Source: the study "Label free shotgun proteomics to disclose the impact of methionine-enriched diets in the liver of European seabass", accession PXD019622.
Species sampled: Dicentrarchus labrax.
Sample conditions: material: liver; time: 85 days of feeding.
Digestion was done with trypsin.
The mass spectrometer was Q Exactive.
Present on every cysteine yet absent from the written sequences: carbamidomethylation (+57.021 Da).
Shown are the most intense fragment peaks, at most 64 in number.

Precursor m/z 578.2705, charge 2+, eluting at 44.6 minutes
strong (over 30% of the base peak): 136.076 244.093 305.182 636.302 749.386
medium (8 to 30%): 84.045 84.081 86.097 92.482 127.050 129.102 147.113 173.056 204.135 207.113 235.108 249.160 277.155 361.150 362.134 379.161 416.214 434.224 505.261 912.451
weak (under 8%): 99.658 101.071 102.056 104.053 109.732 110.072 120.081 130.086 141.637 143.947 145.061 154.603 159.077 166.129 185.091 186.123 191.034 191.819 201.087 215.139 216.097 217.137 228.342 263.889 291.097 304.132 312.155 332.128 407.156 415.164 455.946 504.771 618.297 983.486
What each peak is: 147.113 y1, 204.135 y2, 305.182 y3, 434.224 y4, 505.261 y5, 636.302 y6, 749.386 y7, 912.451 y8, 983.486 y9, 173.056 b2, 244.093 b3, 407.156 b4, 129.102 y1-H2O, 130.086 y1-NH3, 186.123 y2-H2O, 416.214 y4-H2O, 618.297 y6-H2O, 145.061 a2, 216.097 a3, 379.161 a4, 159.077 int. TG, 201.087 int. AE, 207.113 int. AY-CO, 235.108 int. AY, 249.160 int. YI-CO, 277.155 int. YI, 332.128 int. MAE, 84.045 imm(E-H2O), 84.081 imm(K-NH3), 86.097 imm(L/I), 102.056 imm(E), 104.053 imm(M), 136.076 imm(Y)
Hits:
1. GDAYIMAETGK (high, 99%)
Modifications: none | Formula: C49H78N12O18S | Precursor error: -1.1 ppm | Intensity explained: 78% | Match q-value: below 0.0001 | Protein match: Proliferation-associated 2G4, a (pa2g4a, A0A8C4EWI4) | Order taken from the database: G1-D2